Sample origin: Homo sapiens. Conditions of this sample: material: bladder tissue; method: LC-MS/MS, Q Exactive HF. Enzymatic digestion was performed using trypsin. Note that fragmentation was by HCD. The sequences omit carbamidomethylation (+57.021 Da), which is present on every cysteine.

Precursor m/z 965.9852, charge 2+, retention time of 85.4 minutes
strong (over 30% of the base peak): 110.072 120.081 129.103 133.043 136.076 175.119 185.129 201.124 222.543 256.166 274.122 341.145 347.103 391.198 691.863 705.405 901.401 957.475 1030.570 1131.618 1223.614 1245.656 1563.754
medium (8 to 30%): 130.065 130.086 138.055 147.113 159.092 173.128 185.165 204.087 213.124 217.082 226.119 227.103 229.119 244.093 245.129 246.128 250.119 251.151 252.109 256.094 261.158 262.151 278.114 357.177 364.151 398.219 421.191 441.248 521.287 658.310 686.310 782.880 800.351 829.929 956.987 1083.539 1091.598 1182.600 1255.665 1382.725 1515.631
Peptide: LCFQHNTPLDAIAQFR
Posterior probability: 0.99
Elemental formula: C86H131N25O24S | Error: +2.0 ppm | Matched intensity: 53% | Bond coverage: 9 of 15 | Protein: Trafficking protein particle complex subunit 11 (TRAPPC11, Q7Z392) | Residues: 281-296 | Taxon: Homo sapiens | Neutral mass: 1929.956 Da | Order taken from the database: L1-C2, P8-D10, A11-I12, A13-F15
Labelled peaks:
m/z 110.072: Imm-H
m/z 120.081: Imm-F
m/z 133.043: Imm-C(cam)
m/z 175.119: y1
m/z 185.129: internal AI
m/z 201.124: internal LD-CO
m/z 229.119: internal LD
m/z 246.128: a2
m/z 252.109: internal HN
m/z 256.166: internal AIA
m/z 274.122: b2
m/z 421.191: b3
m/z 521.287: y4
m/z 658.310: a5
m/z 686.310: b5
m/z 691.863: y12 2+
m/z 705.405: y6
m/z 800.351: b6
m/z 901.401: b7
m/z 956.987: precursor-H2O 2+
m/z 957.475: precursor-NH3 2+
m/z 1030.570: y9
m/z 1131.618: y10
m/z 1245.656: y11
m/z 1382.725: y12